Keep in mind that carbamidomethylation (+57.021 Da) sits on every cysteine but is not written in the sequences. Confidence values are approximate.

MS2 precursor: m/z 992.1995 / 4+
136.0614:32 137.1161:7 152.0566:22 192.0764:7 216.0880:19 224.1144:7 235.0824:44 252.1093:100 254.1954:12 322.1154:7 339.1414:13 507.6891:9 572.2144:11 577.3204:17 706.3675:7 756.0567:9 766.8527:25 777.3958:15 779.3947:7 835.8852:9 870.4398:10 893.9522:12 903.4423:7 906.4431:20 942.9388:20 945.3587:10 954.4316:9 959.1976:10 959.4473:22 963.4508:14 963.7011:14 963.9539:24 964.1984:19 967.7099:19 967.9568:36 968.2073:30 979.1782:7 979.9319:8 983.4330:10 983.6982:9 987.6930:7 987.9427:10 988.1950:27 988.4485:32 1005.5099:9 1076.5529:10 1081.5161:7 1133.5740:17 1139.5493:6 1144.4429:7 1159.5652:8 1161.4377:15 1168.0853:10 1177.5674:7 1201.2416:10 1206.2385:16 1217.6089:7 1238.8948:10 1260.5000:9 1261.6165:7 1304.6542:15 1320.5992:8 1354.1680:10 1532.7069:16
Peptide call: NHSDSSTSESEVSSVS(ph)PLK(+8)NK(+8)HPDEDAVEAEGHEVK(+8), probability 0.95
Modifications: phosphorylation on S16, a heavy SILAC label on K19, a heavy SILAC label on K21 and a heavy SILAC label on K36
Calculated mass: 3964.7662 Da
Bond coverage: 17 of 35
Precursor neutral mass: 3964.769 Da
Explained peaks:
137.1161 y1-H2O
224.1144 a2
235.0824 b2-NH3
252.1093 b2
254.1954 y2
322.1154 b3-NH3
339.1414 b3
507.6891 b10-H2O²⁺
572.2144 b11-H2O²⁺
577.3204 y5
706.3675 y6
756.0567 y20³⁺
766.8527 y14²⁺
777.3958 y7
903.4423 y16²⁺
906.4431 y8
945.3587 b9
963.7011 y35⁴⁺
963.9539 y35⁴⁺ 13C
964.1984 y35⁴⁺ 13C2
967.7099 parent-H3PO4⁴⁺
967.9568 parent-H3PO4⁴⁺ 13C
968.2073 parent-H3PO4⁴⁺ 13C2
987.6930 parent-H2O⁴⁺
987.9427 parent-NH3⁴⁺
988.1950 parent-NH3⁴⁺ 13C
988.4485 parent-NH3⁴⁺ 13C2
1005.5099 y9
1076.5529 y10
1133.5740 y20²⁺
1161.4377 b11
1168.0853 y21-H3PO4²⁺
1217.6089 y22-H3PO4²⁺
1238.8948 y34³⁺
1260.5000 b12
1304.6542 y24-H3PO4²⁺
1320.5992 y12
1532.7069 y14

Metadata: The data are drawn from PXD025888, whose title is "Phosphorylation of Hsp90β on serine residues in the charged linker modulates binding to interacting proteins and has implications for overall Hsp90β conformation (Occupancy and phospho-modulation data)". The sample originates from Homo sapiens. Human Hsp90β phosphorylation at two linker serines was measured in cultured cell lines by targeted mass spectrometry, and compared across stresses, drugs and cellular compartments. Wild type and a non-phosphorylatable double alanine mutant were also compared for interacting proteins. MS instrument: Orbitrap Fusion.